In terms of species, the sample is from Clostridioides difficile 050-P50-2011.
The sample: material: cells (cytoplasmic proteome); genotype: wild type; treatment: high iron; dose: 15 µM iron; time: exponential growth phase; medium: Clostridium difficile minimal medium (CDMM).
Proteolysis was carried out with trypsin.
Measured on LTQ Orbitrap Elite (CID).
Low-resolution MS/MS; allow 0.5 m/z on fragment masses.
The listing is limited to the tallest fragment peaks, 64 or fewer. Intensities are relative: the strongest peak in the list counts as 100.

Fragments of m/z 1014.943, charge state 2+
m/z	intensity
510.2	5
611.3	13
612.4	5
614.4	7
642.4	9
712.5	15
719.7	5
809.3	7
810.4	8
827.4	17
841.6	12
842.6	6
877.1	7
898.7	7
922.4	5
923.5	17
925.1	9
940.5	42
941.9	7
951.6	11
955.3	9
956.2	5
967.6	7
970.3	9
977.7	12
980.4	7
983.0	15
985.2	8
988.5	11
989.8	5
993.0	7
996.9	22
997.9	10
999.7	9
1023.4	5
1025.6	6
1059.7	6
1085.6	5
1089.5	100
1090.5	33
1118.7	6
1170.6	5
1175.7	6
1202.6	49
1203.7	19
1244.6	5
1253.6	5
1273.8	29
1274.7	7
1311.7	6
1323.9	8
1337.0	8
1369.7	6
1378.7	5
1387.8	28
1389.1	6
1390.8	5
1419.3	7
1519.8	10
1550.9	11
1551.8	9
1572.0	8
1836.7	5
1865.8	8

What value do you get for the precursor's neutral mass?
2027.871 Da, the result of (m/z minus 1.00728) times 2.

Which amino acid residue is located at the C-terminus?
Lysine [K].

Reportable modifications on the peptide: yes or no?
Yes, the peptide carries oxidation on M10.

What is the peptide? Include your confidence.
  YADEYNAITM[Oxidation]ETTSFEK (confidence 0.99)

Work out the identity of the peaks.
1089.5 (y9) | 1202.6 (y10) | 940.5 (b8) | 1090.5 (y9 isotope) | 1273.8 (y11) | 1387.8 (y12) | 1203.7 (y10 isotope) | 827.4 (b7) | 923.5 (b8-NH3) | 712.5 (y6) | 611.3 (y5) | 841.6 (y7) | 988.5 (y8) | 1550.9 (y13) | 1519.8 (b13) | 642.4 (b5) | 1551.8 (y13 isotope) | 810.4 (b7-NH3) | 614.4 (a5) | 809.3 (b7-H2O) | 1274.7 (y11 isotope) | 842.6 (y7 isotope) | 1390.8 (a12) | 1170.6 (b10-H2O) | 922.4 (b8-H2O) | 612.4 (y5 isotope)

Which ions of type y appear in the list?
y5, y6, y7, y8, y9, y10, y11, y12 and y13.

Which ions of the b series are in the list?
b5, b7, b8 and b13.

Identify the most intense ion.
The identity of the m/z 1089.5 peak is y9: the last 9 residues (TMETTSFEK), charge 1+.